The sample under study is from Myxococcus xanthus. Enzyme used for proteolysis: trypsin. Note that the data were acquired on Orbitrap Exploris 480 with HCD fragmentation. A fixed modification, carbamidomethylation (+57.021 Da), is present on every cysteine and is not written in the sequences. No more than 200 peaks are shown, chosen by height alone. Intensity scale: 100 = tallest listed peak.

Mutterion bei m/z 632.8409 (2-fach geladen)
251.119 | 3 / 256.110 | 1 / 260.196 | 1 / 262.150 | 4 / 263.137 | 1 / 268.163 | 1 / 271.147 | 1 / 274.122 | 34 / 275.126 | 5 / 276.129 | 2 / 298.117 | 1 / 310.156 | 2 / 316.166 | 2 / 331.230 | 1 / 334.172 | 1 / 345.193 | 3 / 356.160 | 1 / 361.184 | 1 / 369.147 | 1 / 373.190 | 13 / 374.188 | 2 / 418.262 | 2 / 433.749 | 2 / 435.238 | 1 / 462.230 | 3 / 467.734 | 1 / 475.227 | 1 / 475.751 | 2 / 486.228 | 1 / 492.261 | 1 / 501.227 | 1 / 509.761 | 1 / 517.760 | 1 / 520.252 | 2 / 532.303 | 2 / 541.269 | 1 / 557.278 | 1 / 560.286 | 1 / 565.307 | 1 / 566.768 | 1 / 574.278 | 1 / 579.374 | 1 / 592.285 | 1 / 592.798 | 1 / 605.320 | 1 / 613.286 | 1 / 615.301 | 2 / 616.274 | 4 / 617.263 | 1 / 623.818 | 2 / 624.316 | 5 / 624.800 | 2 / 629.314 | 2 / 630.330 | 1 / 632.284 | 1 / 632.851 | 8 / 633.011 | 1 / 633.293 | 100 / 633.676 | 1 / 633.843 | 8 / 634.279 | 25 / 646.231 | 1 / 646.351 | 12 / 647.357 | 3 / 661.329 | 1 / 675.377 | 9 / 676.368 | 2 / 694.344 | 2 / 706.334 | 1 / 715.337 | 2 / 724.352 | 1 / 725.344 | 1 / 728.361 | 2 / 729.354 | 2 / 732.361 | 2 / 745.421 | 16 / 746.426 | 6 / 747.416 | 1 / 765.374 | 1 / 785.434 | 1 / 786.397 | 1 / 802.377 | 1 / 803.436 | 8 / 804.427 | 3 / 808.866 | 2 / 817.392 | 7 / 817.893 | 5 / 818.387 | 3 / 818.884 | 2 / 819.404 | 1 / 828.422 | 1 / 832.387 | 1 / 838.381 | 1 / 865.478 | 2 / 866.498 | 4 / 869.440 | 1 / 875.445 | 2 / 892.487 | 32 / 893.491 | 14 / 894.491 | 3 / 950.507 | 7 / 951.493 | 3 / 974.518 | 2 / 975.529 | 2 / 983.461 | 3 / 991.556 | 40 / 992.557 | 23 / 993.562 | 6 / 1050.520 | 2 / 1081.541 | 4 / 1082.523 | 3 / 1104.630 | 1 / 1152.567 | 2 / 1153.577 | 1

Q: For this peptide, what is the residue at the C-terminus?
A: Residue: lysine (K).

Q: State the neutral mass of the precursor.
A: (m/z − 1.00728) × 2 = 1263.667 Da.

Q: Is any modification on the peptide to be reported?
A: No, nothing to report.

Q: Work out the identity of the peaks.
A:
- 260.196: y2 +IK
- 331.230: y3 +A
- 418.262: y4 +S
- 532.303: y5 +N
- 646.351: y6 +N
- 745.421: y7 +V
- 892.487: y8 +F
- 991.556: y9 +V
- 1104.630: y10 +I
- 274.122: b2 +CI
- 373.190: b3 +V
- 520.252: b4 +F
- 629.314: y6-NH3
- 875.445: y8-NH3
- 974.518: y9-NH3
- 256.110: b2-H2O
- 345.193: a3
- 492.261: a4
- 624.316: precursor-NH3++
- 361.184: internal FVN
- 475.227: internal FVNN
- 275.126: b2 13C
- 276.129: b2 13C2
- 647.357: y6 13C
- 746.426: y7 13C
- 893.491: y8 13C
- 894.491: y8 13C2
- 975.529: y9-NH3 13C
- 992.557: y9 13C
- 993.562: y9 13C2

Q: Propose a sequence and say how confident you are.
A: CIVFVNNSAIK [0.99]

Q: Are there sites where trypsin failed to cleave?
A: Missed cleavages: none.